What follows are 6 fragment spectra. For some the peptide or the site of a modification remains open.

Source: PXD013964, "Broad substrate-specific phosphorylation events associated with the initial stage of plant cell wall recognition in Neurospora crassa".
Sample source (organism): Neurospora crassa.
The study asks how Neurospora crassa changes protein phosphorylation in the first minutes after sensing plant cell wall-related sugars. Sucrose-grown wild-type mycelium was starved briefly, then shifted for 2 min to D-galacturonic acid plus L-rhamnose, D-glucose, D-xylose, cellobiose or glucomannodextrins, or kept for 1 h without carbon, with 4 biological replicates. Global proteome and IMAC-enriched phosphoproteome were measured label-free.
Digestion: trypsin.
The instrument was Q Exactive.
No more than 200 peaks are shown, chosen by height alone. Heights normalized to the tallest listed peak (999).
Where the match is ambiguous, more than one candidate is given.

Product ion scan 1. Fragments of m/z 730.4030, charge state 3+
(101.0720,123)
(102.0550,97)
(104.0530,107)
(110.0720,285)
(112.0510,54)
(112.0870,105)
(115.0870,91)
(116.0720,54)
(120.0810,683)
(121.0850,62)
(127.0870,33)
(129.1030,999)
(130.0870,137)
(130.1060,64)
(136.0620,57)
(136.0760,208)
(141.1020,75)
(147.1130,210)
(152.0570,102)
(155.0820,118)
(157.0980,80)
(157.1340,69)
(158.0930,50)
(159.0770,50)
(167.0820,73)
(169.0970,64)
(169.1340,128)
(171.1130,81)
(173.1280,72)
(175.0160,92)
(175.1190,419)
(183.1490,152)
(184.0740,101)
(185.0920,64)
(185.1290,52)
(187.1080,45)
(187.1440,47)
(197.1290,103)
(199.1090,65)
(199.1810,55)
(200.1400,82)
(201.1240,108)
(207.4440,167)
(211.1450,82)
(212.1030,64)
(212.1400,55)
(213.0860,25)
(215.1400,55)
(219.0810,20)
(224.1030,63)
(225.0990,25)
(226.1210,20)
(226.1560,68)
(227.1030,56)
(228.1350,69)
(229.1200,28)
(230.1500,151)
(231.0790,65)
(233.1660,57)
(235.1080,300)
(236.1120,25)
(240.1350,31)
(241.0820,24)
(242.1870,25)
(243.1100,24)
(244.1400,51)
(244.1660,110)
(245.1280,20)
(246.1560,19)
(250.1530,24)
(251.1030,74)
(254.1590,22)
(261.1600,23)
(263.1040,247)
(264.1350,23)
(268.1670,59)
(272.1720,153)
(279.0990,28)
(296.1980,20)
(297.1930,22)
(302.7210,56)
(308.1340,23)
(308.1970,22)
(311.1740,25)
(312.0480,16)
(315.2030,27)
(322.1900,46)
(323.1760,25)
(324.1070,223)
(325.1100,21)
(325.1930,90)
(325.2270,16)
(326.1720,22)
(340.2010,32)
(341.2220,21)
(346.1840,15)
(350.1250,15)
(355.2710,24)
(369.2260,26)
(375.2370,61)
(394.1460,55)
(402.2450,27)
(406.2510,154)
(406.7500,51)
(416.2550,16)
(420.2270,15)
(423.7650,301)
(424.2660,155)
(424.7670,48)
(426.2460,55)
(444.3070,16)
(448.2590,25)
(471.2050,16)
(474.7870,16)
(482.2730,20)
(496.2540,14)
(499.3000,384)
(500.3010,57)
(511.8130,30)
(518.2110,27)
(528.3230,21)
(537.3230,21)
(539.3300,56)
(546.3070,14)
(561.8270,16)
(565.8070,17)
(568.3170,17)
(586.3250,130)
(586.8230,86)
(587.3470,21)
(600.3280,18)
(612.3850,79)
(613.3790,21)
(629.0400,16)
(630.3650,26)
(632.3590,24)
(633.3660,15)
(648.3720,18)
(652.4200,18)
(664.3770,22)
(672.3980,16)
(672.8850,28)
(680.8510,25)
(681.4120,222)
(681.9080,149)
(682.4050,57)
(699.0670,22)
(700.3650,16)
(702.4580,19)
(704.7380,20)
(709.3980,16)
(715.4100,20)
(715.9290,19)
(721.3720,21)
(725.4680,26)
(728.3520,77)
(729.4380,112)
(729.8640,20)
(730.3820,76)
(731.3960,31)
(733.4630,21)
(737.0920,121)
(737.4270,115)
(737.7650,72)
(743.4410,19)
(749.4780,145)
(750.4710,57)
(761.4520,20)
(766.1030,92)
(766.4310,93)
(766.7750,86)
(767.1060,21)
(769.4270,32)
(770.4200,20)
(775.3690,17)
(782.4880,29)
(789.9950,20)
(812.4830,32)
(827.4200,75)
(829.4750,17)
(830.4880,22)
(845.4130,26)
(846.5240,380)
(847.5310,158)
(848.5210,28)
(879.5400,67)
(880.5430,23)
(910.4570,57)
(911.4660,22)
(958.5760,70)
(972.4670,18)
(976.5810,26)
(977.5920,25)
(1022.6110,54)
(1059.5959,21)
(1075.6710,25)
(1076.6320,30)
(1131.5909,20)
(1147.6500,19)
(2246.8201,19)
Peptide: KLISLFNQAQS(+79.97)PGLIPGVAR (moderate); alternatively KLIS(+79.97)LFNQAQSPGLIPGVAR (very low)
The doubt is over which residue is modified.
Peak identities (top candidate): imm F at 120.0810; y1 at 175.1190; y5 at 499.3000; b3-H2O²⁺ at 169.1340; imm Q at 101.0720; imm R-NH3 at 112.0870; y6 at 612.3850; y9 at 879.5400; imm F isotope at 121.0850; y5 isotope at 500.3010; y1-NH3 at 158.0930; y11-H3PO4 at 1076.6320; y8 at 782.4880; y4 at 402.2450; y7 at 725.4680; b2 at 242.1870; b3 at 355.2710; y5²⁺ at 250.1530; y9 isotope at 880.5430; y5-NH3 at 482.2730; y2 at 246.1560; b6 at 702.4580; y12-H3PO4 at 1147.6500; y10-H3PO4²⁺ at 474.7870

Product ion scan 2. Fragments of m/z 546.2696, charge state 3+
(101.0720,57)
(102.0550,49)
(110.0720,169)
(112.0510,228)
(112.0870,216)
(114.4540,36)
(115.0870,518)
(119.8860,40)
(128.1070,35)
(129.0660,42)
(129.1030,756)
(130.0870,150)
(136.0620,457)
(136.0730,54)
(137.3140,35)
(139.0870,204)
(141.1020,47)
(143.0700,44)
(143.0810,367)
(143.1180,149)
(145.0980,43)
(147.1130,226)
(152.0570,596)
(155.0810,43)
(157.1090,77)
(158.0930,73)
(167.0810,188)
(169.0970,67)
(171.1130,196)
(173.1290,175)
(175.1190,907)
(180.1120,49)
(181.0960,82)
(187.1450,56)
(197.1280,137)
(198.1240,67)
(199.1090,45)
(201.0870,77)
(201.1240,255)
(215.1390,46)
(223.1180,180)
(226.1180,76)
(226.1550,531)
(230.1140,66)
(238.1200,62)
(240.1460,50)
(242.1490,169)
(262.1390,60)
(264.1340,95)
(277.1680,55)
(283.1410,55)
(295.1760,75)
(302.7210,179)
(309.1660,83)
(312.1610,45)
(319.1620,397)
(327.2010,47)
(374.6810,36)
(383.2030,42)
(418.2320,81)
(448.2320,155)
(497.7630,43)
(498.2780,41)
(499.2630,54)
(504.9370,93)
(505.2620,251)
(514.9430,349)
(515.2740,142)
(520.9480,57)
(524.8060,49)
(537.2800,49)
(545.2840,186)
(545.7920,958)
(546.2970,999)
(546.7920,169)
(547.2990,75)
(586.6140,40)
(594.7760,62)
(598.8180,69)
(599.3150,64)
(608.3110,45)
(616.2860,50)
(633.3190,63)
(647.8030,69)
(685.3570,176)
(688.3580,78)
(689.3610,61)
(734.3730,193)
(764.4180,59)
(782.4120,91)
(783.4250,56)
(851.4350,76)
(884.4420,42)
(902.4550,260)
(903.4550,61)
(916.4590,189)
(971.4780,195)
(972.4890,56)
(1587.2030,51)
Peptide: AAVTPKS(+79.97)PATQSVGDK (very high)
Precursor error: +0.0 ppm
Peak identities: y1-H2O at 129.1030; a2 at 115.0870; y3 at 319.1620; b2 at 143.0810; y9 at 902.4550; y5 at 505.2620; y1 at 147.1130; y10-H3PO4 at 971.4780; y7 at 734.3730; b3 at 242.1490; y1-NH3 at 130.0870; y4 at 418.2320; y12-H3PO4²⁺ at 598.8180; y12²⁺ at 647.8030; y12-H3PO4²⁺ isotope at 599.3150; y6 at 633.3190; y9 isotope at 903.4550; y2 at 262.1390; imm Q at 101.0720; y10-H3PO4 isotope at 972.4890; y6-NH3 at 616.2860; TPK internal at 327.2010; y9-H2O at 884.4420

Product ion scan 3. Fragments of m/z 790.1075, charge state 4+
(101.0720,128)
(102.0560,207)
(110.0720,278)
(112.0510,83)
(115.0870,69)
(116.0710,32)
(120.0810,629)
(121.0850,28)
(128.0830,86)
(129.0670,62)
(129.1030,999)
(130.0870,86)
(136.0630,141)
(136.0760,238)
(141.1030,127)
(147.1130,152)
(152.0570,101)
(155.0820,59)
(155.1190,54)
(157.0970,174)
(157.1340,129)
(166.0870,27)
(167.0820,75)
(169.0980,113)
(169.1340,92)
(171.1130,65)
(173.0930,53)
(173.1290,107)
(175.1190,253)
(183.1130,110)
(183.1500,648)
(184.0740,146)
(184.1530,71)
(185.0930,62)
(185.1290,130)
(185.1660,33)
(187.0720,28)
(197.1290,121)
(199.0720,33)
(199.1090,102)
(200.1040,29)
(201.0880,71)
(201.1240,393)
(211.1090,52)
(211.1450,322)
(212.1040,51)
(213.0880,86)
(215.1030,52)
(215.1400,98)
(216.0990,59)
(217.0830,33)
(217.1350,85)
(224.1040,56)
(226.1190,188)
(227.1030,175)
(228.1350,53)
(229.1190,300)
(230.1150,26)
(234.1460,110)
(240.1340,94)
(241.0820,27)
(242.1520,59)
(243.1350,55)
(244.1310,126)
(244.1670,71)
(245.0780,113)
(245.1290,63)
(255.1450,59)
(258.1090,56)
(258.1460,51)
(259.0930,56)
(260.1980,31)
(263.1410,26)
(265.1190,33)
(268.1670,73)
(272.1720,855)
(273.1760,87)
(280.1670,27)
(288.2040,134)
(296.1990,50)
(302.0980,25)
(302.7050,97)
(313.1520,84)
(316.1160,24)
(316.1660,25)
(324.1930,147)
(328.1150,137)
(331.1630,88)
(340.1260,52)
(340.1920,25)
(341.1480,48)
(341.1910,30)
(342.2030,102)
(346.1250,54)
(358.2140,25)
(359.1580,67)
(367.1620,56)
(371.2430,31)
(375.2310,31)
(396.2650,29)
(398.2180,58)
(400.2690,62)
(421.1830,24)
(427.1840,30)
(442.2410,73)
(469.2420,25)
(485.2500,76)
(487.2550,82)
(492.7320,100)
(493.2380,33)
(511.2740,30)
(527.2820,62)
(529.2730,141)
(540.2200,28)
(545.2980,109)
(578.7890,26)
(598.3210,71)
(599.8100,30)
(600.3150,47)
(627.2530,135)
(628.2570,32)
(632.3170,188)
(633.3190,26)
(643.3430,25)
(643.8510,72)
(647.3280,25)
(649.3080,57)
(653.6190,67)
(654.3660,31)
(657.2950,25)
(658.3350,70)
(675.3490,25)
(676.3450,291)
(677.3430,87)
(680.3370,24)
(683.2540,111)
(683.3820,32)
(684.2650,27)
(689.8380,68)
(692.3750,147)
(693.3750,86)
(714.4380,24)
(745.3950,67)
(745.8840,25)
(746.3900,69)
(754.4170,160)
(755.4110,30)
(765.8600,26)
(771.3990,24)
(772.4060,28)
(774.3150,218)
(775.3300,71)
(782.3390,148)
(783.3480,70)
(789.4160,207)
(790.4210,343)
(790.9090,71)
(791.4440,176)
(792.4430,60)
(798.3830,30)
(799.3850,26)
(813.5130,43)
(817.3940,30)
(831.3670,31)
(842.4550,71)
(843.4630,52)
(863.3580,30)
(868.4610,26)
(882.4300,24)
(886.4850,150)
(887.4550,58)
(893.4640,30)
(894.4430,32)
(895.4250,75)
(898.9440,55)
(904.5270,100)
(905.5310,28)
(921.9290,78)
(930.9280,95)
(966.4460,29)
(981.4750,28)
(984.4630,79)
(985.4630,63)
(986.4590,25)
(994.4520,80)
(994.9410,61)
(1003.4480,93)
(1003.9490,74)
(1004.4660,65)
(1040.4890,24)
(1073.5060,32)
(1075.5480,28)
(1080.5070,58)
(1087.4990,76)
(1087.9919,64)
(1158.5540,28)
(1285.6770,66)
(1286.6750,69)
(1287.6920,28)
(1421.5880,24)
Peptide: GVSDKPVAPEEM(+15.99)SPHPDDTPAPLFSTS(+79.97)PR (high)
Precursor error: -3.2 ppm
Peak identities: a2 at 129.1030; y2 at 272.1720; imm F at 120.0810; y6-H3PO4 at 676.3450; imm H at 110.0720; y1 at 175.1190; y6 at 774.3150; imm E at 102.0560; b3-H2O at 226.1190; b2 at 157.0970; b8 at 754.4170; y8-H3PO4 at 886.4850; y14-NH3²⁺ at 782.3390; y5-H3PO4 at 529.2730; PDD internal at 328.1150; y5 at 627.2530; b3 at 244.1310; y8²⁺ at 492.7320; b19²⁺ at 1003.4480; a4 at 331.1630; y2 isotope at 273.1760; y6-H3PO4 isotope at 677.3430; b5 at 487.2550; b19-H2O²⁺ at 994.4520; y8 at 984.4630; b21²⁺ at 1087.4990; b17²⁺ at 895.4250; b19²⁺ isotope at 1003.9490; PVA internal at 268.1670; y4-H3PO4 at 442.2410; b4 at 359.1580; b21²⁺ isotope at 1087.9919; y8 isotope at 985.4630; b19-NH3²⁺ at 994.9410; y2-NH3 at 255.1450; b4-H2O at 341.1480; y8²⁺ isotope at 493.2380; y5 isotope at 628.2570; b7 at 683.3820; y3-H3PO4 at 341.1910; APEE internal at 427.1840; y8-H2O at 966.4460; KPVA internal at 396.2650; y4 at 540.2200; imm F isotope at 121.0850; PLF internal at 358.2140; b5-H2O at 469.2420; y8 2nd isotope at 986.4590; y19-H3PO4²⁺ at 1040.4890

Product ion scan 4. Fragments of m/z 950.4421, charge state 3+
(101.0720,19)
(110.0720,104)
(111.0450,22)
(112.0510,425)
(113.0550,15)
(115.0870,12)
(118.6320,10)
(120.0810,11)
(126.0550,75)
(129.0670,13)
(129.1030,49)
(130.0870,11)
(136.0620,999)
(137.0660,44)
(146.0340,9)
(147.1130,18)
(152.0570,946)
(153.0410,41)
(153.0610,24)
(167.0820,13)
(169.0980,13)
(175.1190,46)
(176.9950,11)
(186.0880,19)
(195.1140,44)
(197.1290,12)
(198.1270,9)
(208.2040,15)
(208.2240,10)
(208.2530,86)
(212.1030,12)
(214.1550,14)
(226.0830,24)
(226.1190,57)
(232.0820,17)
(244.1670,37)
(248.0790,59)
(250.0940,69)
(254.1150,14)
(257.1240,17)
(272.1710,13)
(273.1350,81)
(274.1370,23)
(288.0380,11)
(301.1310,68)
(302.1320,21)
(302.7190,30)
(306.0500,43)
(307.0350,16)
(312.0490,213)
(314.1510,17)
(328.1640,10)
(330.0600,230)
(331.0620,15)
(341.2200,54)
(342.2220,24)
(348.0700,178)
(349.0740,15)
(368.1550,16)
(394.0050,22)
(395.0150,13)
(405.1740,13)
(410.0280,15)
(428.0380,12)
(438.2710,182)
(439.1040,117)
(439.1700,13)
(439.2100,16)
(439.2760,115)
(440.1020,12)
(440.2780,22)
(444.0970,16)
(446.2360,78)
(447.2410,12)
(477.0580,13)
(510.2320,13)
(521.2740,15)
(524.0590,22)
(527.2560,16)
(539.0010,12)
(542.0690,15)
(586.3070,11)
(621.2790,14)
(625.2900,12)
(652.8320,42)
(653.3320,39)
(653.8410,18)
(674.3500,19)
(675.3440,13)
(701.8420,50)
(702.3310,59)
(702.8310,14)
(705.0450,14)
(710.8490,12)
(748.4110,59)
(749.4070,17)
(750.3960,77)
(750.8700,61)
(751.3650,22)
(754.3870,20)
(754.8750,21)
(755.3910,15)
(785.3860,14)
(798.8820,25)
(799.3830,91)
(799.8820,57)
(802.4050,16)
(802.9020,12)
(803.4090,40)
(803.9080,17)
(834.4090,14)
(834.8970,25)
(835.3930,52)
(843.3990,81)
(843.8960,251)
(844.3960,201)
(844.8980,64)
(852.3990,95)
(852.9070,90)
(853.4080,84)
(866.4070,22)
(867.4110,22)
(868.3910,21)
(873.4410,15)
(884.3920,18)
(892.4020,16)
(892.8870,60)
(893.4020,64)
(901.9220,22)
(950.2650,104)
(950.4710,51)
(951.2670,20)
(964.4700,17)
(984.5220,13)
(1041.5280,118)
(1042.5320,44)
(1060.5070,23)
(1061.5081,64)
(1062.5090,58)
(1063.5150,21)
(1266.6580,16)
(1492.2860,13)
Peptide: GQQAAAVSASASASGSAT(+79.97)PQPAAQGSGPTGAK (high)
Precursor error: +2.0 ppm
Peak identities: y12 at 1041.5280; y1-H2O at 129.1030; y12 isotope at 1042.5320; y19-H2O²⁺ at 866.4070; y20-H2O²⁺ at 901.9220; y17-H3PO4²⁺ at 754.3870; y8 at 674.3500; b2 at 186.0880; imm Q at 101.0720; y1 at 147.1130; b3 at 314.1510; y9 at 802.4050; y14 at 1266.6580; b6 at 527.2560; b4-NH3 at 368.1550; y12²⁺ at 521.2740; y10 at 873.4410; y9-NH3 at 785.3860; b6-NH3 at 510.2320; y15-H3PO4²⁺ at 675.3440; y1-NH3 at 130.0870

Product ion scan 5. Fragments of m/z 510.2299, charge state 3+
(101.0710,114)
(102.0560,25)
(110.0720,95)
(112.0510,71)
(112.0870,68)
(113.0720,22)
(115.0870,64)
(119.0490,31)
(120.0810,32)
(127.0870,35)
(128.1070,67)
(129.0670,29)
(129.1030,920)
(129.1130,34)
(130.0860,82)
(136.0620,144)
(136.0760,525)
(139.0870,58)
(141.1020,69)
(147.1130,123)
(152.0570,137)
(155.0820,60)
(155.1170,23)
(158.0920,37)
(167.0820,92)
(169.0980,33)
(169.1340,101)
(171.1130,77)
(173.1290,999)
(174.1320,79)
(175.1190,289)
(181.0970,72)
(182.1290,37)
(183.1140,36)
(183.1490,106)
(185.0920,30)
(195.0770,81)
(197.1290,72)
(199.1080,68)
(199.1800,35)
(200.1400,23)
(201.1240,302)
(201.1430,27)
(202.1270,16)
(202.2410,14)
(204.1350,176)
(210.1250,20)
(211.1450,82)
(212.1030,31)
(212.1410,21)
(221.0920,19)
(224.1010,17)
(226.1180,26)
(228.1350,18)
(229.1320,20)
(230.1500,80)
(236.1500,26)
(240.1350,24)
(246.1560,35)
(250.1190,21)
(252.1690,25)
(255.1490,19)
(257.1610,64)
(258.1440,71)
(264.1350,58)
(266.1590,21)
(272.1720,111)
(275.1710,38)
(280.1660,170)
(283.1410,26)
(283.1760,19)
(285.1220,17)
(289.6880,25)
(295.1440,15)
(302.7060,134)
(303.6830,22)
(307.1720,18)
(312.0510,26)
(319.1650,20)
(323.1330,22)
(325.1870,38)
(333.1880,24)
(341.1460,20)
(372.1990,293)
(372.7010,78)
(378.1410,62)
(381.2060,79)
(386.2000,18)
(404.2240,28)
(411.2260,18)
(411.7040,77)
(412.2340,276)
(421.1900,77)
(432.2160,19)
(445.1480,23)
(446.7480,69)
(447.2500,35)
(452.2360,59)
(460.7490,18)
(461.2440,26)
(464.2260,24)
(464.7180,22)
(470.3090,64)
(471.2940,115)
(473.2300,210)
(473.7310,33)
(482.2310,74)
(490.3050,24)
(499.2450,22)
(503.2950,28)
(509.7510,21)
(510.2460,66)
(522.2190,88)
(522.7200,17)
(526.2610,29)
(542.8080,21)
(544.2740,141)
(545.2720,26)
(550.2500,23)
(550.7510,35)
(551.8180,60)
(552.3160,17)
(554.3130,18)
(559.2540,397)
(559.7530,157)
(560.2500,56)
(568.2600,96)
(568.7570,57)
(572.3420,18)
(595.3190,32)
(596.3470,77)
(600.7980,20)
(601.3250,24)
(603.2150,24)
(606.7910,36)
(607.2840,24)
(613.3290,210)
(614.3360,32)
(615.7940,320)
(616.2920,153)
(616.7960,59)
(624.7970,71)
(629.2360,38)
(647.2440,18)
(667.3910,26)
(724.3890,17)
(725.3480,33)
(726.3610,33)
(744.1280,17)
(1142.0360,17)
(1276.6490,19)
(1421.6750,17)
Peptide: SLIGDSDGGRS(+79.97)ASAR (high); alternatively SLIGDS(+79.97)DGGRSASAR (very low)
The doubt is over which residue is modified.
Precursor error: +0.0 ppm
Peak identities (top candidate): a2 at 173.1290; y12-H3PO4²⁺ at 559.2540; y13-H3PO4²⁺ at 615.7940; b2 at 201.1240; y8-H3PO4²⁺ at 372.1990; y1 at 175.1190; y10-H3PO4²⁺ at 473.2300; y12-H3PO4²⁺ isotope at 559.7530; y13-H3PO4²⁺ isotope at 616.2920; y10²⁺ at 522.2190; a2 isotope at 174.1320; y8-H3PO4²⁺ isotope at 372.7010; y8²⁺ at 421.1900; imm R-NH3 at 112.0870; y13-H3PO4²⁺ 2nd isotope at 616.7960; y12-H3PO4²⁺ 2nd isotope at 560.2500; y1-NH3 at 158.0920; b2-H2O at 183.1140; y2 at 246.1560; imm R at 129.1130; y10-H3PO4²⁺ isotope at 473.7310; y4 at 404.2240; y3 at 333.1880; y2-NH3 at 229.1320; y10²⁺ isotope at 522.7200; b2 isotope at 202.1270

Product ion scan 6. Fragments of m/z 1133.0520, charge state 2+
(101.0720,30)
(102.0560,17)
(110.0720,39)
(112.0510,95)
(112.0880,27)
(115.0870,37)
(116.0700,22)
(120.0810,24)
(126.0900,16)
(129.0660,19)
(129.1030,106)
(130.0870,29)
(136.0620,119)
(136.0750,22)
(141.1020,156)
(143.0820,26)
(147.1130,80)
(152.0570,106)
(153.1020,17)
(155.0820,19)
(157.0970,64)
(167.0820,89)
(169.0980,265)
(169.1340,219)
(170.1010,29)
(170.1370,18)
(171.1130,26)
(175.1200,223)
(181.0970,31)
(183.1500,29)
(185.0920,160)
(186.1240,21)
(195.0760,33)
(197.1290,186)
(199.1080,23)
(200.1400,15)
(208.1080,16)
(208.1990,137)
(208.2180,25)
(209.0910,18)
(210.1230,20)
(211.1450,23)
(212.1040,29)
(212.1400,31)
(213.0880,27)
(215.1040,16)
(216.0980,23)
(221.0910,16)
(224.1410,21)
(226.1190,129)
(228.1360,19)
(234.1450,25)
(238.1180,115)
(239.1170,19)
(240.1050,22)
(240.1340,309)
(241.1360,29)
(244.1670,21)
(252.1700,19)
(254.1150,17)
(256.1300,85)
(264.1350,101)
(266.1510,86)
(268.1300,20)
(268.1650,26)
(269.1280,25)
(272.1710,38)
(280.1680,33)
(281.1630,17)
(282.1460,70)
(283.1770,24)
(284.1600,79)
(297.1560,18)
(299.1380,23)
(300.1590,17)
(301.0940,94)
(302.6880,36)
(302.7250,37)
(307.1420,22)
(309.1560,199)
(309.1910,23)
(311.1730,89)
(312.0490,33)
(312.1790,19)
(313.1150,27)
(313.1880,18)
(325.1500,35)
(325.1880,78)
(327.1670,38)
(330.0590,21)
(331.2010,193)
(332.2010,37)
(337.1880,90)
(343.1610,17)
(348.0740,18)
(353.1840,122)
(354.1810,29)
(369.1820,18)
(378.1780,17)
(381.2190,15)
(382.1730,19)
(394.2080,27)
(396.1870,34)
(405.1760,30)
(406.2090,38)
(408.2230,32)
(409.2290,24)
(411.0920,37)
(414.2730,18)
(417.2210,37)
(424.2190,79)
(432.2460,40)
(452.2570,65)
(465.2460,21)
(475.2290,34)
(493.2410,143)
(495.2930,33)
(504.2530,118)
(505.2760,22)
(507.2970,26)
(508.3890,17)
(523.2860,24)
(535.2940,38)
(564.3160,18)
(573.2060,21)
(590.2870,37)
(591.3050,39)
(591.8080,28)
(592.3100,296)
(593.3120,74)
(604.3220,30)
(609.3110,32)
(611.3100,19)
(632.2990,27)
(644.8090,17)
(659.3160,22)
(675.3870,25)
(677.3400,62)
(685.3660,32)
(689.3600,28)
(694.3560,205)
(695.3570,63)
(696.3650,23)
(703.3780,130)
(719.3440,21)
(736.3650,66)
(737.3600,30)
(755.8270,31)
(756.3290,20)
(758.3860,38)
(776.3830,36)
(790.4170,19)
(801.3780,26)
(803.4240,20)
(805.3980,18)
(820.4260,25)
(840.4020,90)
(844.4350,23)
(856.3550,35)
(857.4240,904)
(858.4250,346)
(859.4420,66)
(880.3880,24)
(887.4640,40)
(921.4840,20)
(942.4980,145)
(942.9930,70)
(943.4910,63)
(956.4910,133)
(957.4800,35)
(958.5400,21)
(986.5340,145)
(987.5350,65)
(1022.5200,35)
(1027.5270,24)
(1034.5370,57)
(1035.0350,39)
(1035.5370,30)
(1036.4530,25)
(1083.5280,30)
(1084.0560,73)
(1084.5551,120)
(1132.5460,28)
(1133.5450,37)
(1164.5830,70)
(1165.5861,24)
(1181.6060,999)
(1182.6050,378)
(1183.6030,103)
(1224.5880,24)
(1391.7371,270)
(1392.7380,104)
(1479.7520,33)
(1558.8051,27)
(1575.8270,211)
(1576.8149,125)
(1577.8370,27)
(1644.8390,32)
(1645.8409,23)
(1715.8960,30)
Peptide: VPSPAAS(+79.97)PSPIPQVPQQSGGQR (very high)
Precursor error: -2.5 ppm
Peak identities: y11 at 1181.6060; y8 at 857.4240; y11 isotope at 1182.6050; y8 isotope at 858.4250; PAA internal at 240.1340; b7-H3PO4 at 592.3100; y13 at 1391.7371; PA internal at 169.0980; y1 at 175.1200; a2 at 169.1340; y15 at 1575.8270; b2 at 197.1290; PS internal at 185.0920; PA-CO internal at 141.1020; y19-H3PO4²⁺ at 942.4980; b11-H3PO4 at 986.5340; y9 at 956.4910; PQ internal at 226.1190; PSPA internal at 353.1840; y10 at 1084.5551; y5 at 504.2530; SPA-H2O internal at 238.1180; y13 isotope at 1392.7380; y11 2nd isotope at 1183.6030; PSP-H2O internal at 264.1350; y8-NH3 at 840.4020; PS-H2O internal at 167.0820; b3-H2O at 266.1510; SPA internal at 256.1300; PSPAA internal at 424.2190; b3 at 284.1600; PQV internal at 325.1880; b7-H3PO4 isotope at 593.3120; y11-NH3 at 1164.5830; y19-H3PO4²⁺ isotope at 942.9930; PSP internal at 282.1460; b5 at 452.2570; b11-H3PO4 isotope at 987.5350; PS-CO internal at 157.0970; y19-H3PO4²⁺ 2nd isotope at 943.4910; y21-H3PO4²⁺ at 1034.5370; y21-H3PO4²⁺ isotope at 1035.0350; y11²⁺ at 591.3050; SPAA internal at 327.1670; y4 at 417.2210; AA-CO internal at 115.0870; b9-H2O at 856.3550; a6 at 495.2930; y16-H3PO4 at 1644.8390; imm Q at 101.0720; y21²⁺ at 1083.5280; y21-H3PO4²⁺ 2nd isotope at 1035.5370; y17-H3PO4 at 1715.8960; PAA internal isotope at 241.1360; PI-CO internal at 183.1500; PA internal isotope at 170.1010; b8-H3PO4 at 689.3600; y11²⁺ isotope at 591.8080; imm R-NH3 at 112.0880; y15-NH3 at 1558.8051; AA internal at 143.0820; y11-NH3 isotope at 1165.5861; b6 at 523.2860; QS internal at 216.0980; y16-H3PO4 isotope at 1645.8409; PI internal at 211.1450; b6-H2O at 505.2760; QV internal at 228.1360; a2 isotope at 170.1370; QV-CO internal at 200.1400; b4 at 381.2190